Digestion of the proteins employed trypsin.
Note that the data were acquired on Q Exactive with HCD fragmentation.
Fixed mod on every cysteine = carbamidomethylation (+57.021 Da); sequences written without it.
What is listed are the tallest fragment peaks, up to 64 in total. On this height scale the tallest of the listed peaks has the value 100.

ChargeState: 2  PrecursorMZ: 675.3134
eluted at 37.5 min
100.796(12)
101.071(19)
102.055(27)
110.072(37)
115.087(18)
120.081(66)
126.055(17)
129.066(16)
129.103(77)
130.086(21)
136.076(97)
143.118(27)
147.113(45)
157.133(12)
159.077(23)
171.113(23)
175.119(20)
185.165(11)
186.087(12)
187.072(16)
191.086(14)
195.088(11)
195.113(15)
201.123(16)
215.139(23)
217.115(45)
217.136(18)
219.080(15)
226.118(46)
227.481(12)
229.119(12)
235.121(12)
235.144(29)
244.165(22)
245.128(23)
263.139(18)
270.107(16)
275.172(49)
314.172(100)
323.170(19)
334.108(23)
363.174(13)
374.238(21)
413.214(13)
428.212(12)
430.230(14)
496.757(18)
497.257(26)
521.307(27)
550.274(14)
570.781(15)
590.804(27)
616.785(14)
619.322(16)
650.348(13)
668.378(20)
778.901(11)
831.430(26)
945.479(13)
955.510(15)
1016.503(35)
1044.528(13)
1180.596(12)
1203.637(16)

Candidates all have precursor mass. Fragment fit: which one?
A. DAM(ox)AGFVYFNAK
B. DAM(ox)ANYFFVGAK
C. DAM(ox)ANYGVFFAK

Choice B (DAM(ox)ANYFFVGAK). b and y ions matched in the spectrum: 5 for A, 10 for B and 7 for C.

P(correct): 99%
Assignments: 136.076: Imm-Y, 129.103: y(1)-H2O, 120.081: Imm-F, 275.172: y(3), 147.113: y(1), 1016.503: y(9), 521.307: y(5), 831.430: y(7), 159.077: a(2), 334.108: b(3), 374.238: y(4), 130.086: y(1)-NH3, 668.378: y(6), 187.072: b(2), 201.123: y(2)-NH3, 270.107: b(3)-CH4SO, 945.479: y(8)